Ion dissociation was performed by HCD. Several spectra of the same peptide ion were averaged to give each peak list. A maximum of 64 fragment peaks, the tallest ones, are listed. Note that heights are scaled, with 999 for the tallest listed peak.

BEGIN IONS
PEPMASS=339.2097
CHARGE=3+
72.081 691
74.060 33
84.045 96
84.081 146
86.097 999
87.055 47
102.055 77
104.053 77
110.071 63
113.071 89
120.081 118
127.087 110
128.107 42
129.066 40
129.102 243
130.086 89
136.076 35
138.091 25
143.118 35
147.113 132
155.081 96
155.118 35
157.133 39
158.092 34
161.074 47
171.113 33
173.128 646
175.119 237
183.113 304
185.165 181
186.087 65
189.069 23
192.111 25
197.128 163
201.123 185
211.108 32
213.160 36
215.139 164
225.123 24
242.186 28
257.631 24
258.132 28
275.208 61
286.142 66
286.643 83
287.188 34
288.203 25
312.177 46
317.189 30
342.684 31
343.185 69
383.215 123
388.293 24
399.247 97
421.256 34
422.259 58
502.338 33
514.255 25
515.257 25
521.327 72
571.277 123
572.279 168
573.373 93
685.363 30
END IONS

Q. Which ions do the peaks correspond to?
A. [(147.11, "y1"), (74.06, "y1 2+"), (275.21, "y2"), (388.29, "y3"), (502.34, "y4"), (573.37, "y5"), (287.19, "y5 2+"), (201.12, "b2"), (129.10, "y1-H2O"), (130.09, "y1-NH3"), (399.25, "y7-H2O 2+"), (183.11, "b2-H2O"), (173.13, "a2"), (84.05, "imm E-H2O"), (84.08, "imm K-NH3"), (86.10, "imm L/I"), (87.06, "imm N"), (102.06, "imm E")]

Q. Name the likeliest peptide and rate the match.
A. SIEIANIKK [very high]